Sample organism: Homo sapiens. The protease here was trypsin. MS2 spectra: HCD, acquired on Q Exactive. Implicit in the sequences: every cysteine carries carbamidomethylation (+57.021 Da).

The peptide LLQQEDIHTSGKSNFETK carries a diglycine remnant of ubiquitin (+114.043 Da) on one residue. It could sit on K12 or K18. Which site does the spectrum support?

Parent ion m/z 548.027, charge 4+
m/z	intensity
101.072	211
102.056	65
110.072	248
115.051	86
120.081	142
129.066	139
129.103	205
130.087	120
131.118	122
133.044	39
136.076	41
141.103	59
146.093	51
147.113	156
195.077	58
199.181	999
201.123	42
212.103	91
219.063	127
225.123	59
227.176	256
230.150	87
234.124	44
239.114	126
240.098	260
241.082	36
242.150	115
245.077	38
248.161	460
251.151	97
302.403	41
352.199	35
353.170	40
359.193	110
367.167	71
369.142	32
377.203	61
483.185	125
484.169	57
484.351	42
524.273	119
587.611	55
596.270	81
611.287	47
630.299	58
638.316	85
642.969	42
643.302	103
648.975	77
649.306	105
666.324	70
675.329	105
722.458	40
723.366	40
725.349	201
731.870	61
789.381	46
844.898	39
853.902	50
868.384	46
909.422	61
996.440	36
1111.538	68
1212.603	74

The modification must be on K12, not on K18, to fit y1 at 147.113, y2 at 248.161 and y6 at 725.349. The site is K12, and the peptide is written LLQQEDIHTSGK[GG]SNFETK.

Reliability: near certain
Identified fragments: 199.181 a2; 248.161 y2; 227.176 b2; 110.072 immonium H; 101.072 immonium Q; 129.103 y1-H2O; 725.349 y6; 147.113 y1; 120.081 immonium F; 239.114 internal-HT; 130.087 y1-NH3; 524.273 y4; 242.150 internal-LQ; 359.193 y3-H2O; 675.329 y11²⁺; 251.151 internal-IH; 230.150 y2-H2O; 638.316 y5; 666.324 y11-H2O²⁺; 1111.538 y9; 102.056 immonium E; 731.870 y12²⁺; 377.203 y3; 909.422 y15-NH3²⁺; 853.902 y14²⁺; 789.381 y13²⁺; 844.898 y14-H2O²⁺; 245.077 internal-ED; 352.199 internal-IHT